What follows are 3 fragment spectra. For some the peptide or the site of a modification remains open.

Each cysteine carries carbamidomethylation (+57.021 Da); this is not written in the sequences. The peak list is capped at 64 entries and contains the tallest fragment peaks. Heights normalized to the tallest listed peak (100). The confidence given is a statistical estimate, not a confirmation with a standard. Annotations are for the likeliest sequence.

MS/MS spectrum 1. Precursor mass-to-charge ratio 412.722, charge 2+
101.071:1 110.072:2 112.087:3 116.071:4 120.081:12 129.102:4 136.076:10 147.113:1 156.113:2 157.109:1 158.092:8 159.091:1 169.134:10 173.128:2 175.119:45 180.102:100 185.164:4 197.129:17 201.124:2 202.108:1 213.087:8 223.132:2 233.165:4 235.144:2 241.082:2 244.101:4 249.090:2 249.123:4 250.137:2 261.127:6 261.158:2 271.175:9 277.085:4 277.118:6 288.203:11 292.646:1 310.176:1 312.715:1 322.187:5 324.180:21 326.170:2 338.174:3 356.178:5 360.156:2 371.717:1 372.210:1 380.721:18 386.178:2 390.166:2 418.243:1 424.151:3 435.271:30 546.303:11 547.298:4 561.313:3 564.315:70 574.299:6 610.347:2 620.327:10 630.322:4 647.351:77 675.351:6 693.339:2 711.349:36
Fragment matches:
imm. F: 120.08
y1-H2O: 129.10
y1: 147.11
b2-CH4SO: 197.13
b2: 261.13
y3: 261.16
y7-CH4SO++: 324.18
y7++: 356.18
prec-CH4SO++: 380.72
y6: 564.32
y7-CH4SO: 647.35
y7: 711.35
Likeliest peptide: LM(ox)GFVGGK (confidence 0.50)

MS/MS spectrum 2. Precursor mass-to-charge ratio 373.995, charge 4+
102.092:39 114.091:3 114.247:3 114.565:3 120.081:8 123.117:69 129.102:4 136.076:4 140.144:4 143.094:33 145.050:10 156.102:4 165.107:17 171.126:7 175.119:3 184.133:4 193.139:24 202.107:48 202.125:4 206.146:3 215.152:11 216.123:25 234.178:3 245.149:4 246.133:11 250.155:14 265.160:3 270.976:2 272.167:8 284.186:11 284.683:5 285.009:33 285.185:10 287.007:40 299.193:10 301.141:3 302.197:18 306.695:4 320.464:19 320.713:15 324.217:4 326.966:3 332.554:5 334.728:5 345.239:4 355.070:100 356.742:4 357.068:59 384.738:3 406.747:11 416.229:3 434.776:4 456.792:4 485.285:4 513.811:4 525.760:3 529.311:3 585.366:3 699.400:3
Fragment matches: -
Likeliest peptide: unassigned

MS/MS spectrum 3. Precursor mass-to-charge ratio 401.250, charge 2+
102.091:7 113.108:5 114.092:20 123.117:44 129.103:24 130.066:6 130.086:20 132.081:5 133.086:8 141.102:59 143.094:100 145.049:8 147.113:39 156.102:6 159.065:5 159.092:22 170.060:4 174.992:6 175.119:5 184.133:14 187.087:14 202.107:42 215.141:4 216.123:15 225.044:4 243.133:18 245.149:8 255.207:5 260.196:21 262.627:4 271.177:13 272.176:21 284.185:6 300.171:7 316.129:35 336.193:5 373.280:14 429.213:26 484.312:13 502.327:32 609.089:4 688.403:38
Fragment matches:
y1-H2O: 129.10
y1-NH3: 130.09
y1: 147.11
y2: 260.20
y6-NH3++: 336.19
y3: 373.28
b4: 429.21
y6: 688.40
Likeliest peptide: LM(ox)APLLK (confidence 0.50) or MVTPLIK (confidence 0.15)

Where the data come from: Proteins were proteolysed with trypsin. Setup: Q Exactive, HCD.